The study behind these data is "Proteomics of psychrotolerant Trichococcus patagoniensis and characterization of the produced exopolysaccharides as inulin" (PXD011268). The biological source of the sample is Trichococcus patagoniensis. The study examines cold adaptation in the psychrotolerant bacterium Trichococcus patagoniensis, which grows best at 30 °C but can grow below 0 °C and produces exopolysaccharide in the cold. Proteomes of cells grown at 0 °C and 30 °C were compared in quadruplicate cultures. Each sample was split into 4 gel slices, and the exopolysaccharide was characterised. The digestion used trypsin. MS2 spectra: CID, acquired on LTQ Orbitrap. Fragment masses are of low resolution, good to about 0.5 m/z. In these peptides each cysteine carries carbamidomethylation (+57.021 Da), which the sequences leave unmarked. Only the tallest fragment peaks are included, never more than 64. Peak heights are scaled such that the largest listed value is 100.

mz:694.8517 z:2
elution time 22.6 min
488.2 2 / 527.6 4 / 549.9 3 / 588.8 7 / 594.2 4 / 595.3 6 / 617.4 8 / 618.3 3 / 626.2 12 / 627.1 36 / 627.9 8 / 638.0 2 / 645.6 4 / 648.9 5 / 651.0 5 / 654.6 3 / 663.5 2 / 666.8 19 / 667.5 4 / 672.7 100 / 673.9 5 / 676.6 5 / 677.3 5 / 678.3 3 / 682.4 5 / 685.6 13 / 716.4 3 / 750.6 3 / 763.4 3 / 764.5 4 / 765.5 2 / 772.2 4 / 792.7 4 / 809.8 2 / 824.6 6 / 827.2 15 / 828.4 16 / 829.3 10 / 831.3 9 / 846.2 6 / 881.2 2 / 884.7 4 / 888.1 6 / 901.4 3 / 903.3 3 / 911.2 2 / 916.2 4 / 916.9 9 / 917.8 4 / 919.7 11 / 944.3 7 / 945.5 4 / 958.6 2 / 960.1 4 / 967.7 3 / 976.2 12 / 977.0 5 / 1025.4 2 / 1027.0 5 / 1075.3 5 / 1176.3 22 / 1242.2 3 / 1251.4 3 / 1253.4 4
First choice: IVTDEDVENNLK
Confidence: 90%
PTMs: none
Elemental formula: C58H97N15O24
Cleavages seen: 6 of 11
Source protein: Trigger factor (tig, A0A2T5ILQ5)
Position in protein: 132-143
Residues whose order the peaks leave open: I1-V2, D4-E5, N9-K12
What each peak is:
y4	488.2
y5	617.4
y5 isotope	618.3
p-H2O++	685.6
y6	716.4
b7	772.2
y7	831.3
b8	901.4
y9	1075.3
y10	1176.3